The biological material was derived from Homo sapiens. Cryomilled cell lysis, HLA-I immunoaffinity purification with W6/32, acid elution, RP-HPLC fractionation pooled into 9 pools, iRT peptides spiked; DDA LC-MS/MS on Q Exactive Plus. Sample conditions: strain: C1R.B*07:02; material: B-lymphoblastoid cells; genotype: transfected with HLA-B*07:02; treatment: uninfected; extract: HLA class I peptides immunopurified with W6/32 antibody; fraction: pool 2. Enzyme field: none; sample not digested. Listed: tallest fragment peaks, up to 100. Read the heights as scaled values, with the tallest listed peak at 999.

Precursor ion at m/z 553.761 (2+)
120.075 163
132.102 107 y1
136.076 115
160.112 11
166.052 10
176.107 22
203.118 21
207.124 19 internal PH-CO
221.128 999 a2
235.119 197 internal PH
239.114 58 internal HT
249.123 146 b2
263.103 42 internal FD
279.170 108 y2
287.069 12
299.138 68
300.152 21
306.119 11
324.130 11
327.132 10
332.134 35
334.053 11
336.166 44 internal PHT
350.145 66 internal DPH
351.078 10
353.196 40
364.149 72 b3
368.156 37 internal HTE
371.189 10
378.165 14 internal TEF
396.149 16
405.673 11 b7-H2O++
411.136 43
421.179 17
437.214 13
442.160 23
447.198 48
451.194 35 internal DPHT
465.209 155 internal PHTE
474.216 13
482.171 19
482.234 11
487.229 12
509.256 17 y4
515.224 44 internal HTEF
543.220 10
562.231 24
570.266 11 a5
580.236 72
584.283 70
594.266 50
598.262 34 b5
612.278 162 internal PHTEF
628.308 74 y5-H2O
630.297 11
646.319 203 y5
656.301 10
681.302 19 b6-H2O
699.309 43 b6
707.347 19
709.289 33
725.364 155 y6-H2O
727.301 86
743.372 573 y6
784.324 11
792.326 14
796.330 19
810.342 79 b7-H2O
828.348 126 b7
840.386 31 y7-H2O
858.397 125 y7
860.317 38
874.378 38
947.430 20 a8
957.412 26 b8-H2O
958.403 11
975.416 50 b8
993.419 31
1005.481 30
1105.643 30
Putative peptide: TFDPHTEFL (confidence 0.99)
PTMs: none
Theoretical neutral mass: 1105.5080 Da
Explained intensity: 74%
Protein match: Frizzled-6 (FZD6, O60353)
Protein positions: 136-144
Protein's organism: Homo sapiens